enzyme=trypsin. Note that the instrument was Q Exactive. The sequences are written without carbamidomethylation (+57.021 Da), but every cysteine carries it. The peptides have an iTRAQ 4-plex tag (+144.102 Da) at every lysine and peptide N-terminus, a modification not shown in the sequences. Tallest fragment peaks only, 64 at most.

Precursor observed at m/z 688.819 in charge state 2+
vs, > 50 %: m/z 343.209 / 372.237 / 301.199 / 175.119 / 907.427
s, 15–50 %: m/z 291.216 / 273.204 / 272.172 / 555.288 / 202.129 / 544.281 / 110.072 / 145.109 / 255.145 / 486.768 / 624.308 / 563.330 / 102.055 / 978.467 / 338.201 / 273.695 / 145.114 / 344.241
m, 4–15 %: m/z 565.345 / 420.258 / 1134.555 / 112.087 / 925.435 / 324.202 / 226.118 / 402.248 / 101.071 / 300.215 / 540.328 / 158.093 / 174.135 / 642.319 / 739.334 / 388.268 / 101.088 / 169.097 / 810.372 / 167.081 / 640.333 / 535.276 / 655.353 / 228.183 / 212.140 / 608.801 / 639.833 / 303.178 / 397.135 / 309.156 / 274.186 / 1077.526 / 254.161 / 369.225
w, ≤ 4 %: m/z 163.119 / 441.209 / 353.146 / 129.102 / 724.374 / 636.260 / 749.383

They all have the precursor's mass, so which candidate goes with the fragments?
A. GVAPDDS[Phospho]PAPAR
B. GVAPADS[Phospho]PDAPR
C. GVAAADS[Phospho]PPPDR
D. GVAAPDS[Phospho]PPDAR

Selected: B, GVAPADS[Phospho]PDAPR.

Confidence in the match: 99%
What each peak is: immonium R-NH3 = 112.087, tag ion = 145.109, y1-NH3 = 158.093, int AP = 169.097, a1 = 174.135, y1 = 175.119, b1 = 202.129, y2-H2O = 254.161, y2-NH3 = 255.145, y2 = 272.172, a2 = 273.204, b2 = 301.199, y3 = 343.209, a3 = 344.241, b3 = 372.237, y4-NH3 = 441.209, b5 = 540.328, y5 = 555.288, y6-H3PO4 = 624.308, precursor-H3PO4 2+ = 639.833, precursor-H3PO4 2+ isotope = 640.333, b6 = 655.353, b7-H3PO4 = 724.374, y7-H3PO4 = 739.334, y8-H3PO4 = 810.372, y9-H3PO4 = 907.427, y10-H3PO4 = 978.467, y11-H3PO4 = 1077.526